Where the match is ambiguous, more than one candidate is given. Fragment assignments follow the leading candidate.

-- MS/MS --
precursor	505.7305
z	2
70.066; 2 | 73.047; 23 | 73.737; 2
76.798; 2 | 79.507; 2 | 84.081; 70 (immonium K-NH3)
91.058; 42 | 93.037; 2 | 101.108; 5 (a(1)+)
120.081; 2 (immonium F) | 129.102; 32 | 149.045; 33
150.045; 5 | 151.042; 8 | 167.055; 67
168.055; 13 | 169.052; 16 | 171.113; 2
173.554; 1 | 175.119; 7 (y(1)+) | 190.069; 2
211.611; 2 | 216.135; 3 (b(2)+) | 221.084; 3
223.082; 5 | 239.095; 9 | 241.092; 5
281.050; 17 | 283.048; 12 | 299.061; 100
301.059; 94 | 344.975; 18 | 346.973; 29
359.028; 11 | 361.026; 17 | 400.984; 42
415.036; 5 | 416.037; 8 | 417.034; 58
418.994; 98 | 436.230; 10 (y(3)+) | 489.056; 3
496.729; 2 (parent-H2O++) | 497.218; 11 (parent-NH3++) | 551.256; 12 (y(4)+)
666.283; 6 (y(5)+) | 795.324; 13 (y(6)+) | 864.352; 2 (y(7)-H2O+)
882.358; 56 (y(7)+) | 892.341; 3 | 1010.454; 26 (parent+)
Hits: {"KSEDDFNR": 0.90}
Modifications: none; Cleavages seen: 6 of 7; Neutral mass: 1009.446 Da

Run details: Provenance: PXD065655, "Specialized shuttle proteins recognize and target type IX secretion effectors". Species of origin: Flavobacterium johnsoniae. Conditions of this sample: strain: CJ1827 (streptomycin-resistant derivative of ATCC 17061); material: cell lysate; medium: Casitone Yeast Extract (CYE); extract: anti-GFP co-immunoprecipitation after DSSO cross-linking. Digestion enzyme: trypsin. Instrument = Q Exactive Plus. Fragment m/z values are singly charged equivalents where a charge could be assigned, and as recorded otherwise.